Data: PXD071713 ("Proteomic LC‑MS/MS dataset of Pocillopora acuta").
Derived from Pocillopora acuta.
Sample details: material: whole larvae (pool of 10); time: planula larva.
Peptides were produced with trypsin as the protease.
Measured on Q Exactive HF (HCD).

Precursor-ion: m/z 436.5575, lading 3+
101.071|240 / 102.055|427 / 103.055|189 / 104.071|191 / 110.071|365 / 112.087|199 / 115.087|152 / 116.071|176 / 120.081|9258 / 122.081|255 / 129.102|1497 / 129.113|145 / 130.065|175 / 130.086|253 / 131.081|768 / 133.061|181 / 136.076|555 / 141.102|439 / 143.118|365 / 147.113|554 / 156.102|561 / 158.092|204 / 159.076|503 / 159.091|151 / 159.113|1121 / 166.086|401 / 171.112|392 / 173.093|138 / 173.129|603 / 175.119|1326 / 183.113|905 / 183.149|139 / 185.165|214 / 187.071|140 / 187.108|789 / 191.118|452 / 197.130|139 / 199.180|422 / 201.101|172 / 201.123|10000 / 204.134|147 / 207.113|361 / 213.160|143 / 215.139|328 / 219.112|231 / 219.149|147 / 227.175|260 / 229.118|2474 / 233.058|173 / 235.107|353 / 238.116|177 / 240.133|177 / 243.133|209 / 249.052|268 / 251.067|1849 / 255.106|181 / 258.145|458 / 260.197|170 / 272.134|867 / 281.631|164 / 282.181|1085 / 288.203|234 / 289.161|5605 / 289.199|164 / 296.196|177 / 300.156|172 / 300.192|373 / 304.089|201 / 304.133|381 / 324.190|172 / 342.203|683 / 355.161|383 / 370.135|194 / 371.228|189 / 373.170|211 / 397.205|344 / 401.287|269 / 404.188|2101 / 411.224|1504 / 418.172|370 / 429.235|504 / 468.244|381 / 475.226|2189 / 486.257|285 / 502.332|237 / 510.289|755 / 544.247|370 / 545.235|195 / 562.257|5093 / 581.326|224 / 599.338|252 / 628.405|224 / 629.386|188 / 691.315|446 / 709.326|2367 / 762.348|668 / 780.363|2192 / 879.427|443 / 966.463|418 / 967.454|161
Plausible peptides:
* DILSVAFSADNR [99%]
Chemical formula: C56H90N16O20; Calculated mass: 1306.6517 Da; Intensity explained: 77%; Measured neutral mass: 1306.651 Da
Assignments:
112.087	R-NH3 immonium
120.081	F immonium
129.113	R immonium
131.081	internal SA-CO
143.118	internal VA-CO
158.092	y1-NH3
159.076	internal SA
159.113	internal SV-CO
171.112	internal VA
175.119	y1
187.071	internal AD
187.108	internal SV
191.118	internal AF-CO
199.180	internal IL-CO
201.123	a2
207.113	internal FS-CO
219.112	internal AF
227.175	internal IL
229.118	b2
235.107	internal FS
238.116	y4^2
240.133	internal SVA-H2O
258.145	internal SVA
272.134	y2-NH3
281.631	y5^2
282.181	internal LSV-H2O
289.161	y2
300.192	internal LSV
324.190	b3-H2O
342.203	b3
371.228	internal LSVA
404.188	y3
411.224	b4-H2O
429.235	b4
475.226	y4
510.289	b5-H2O
544.247	y5-H2O
545.235	y5-NH3
562.257	y5
581.326	b6-H2O
599.338	b6
691.315	y6-H2O
709.326	y6
762.348	y7-H2O
780.363	y7
879.427	y8
966.463	y9